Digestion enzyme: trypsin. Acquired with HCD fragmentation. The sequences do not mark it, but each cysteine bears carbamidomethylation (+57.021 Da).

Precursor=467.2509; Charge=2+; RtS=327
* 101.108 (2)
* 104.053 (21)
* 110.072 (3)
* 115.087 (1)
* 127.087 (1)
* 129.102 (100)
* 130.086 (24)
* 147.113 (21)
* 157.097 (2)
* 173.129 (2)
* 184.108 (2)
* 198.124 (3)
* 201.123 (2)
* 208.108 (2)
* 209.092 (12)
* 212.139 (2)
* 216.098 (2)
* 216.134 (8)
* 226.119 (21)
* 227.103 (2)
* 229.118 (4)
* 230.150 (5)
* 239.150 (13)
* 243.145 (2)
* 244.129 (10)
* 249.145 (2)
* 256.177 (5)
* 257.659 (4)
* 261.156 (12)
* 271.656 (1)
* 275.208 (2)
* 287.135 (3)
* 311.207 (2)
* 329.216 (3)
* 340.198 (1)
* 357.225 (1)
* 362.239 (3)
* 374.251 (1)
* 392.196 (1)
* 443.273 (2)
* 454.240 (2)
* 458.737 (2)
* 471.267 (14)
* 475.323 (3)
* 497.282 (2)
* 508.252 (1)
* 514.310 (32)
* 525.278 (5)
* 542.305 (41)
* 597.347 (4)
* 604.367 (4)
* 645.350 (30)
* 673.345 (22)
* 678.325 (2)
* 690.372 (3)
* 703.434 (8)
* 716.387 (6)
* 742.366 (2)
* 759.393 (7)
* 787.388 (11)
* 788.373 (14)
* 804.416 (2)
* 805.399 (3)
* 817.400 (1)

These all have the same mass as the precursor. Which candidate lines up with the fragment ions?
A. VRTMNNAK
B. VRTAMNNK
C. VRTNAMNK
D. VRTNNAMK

C (VRTNAMNK). Series b and y, matched ions: 5 for A, 7 for B, 11 for C and 6 for D.

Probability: 99%
Explained peaks: 101.108 is immonium K, 104.053 is immonium M, 129.102 is y_1-H2O, 130.086 is y_1-NH3, 147.113 is y_1, 239.150 is b_2-NH3, 243.145 is y_2-H2O, 244.129 is y_2-NH3, 256.177 is b_2, 261.156 is y_2, 271.656 is b_5^2+, 287.135 is internal TNA, 340.198 is b_3-NH3, 357.225 is b_3, 392.196 is y_3, 443.273 is a_4, 454.240 is b_4-NH3, 458.737 is precursor-NH3^2+, 471.267 is b_4, 514.310 is a_5, 525.278 is b_5-NH3, 542.305 is b_5, 645.350 is a_6, 673.345 is b_6, 678.325 is y_6, 759.393 is a_7, 787.388 is b_7, 817.400 is y_7-NH3
Likely also present: TKVEISKK (2+), giving 230.150 is b_2, 275.208 is y_2, 329.216 is b_3, 362.239 is y_3, 475.323 is y_4, 604.367 is y_5, 703.434 is y_6